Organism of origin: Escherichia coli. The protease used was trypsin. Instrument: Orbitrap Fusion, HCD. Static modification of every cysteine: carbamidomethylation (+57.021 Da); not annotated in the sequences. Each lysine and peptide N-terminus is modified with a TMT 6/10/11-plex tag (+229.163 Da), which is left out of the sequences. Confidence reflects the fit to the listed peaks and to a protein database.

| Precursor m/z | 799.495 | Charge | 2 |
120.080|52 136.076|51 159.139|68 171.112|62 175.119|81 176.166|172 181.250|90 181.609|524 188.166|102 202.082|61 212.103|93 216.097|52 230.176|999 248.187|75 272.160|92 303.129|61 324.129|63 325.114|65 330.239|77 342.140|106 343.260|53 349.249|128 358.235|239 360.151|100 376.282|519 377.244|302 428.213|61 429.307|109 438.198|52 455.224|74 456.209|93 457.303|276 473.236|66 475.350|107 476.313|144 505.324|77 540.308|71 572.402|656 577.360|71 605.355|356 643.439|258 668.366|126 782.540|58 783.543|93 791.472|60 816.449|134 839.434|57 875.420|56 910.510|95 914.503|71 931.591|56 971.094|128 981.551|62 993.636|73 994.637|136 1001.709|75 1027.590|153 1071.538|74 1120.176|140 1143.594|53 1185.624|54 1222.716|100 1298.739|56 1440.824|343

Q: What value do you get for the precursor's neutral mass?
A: Result 1596.975 Da; calc: (m/z − 1.00728) × 2.

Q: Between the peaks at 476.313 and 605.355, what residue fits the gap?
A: Observed difference: 129.042. Matching residue: glutamate (E). Residue mass: 129.043.

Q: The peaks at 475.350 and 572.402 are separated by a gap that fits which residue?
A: With a residue mass of 97.053, proline (P) matches the gap of 97.052.

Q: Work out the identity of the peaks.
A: {"y3": 572.402, "y1": 376.282, "b3": 605.355, "b1": 377.244, "b2": 476.313, "b5": 816.449, "a1": 349.249, "y2": 475.350, "b9": 1222.716, "y7": 993.636, "a3": 577.360, "y5": 782.540, "imm(F)": 120.080}

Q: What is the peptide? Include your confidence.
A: FVEPNPIPVK, 0.99

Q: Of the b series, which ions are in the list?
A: b1, b2, b3, b5 and b9.

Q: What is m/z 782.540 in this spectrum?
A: At m/z 782.540: y5, corresponding to the last 5 residues (PIPVK), charge 1+.

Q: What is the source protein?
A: 4-hydroxy-tetrahydrodipicolinate synthase (dapA, P63944), residues 244 to 253.

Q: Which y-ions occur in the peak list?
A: y1, y2, y3, y5 and y7.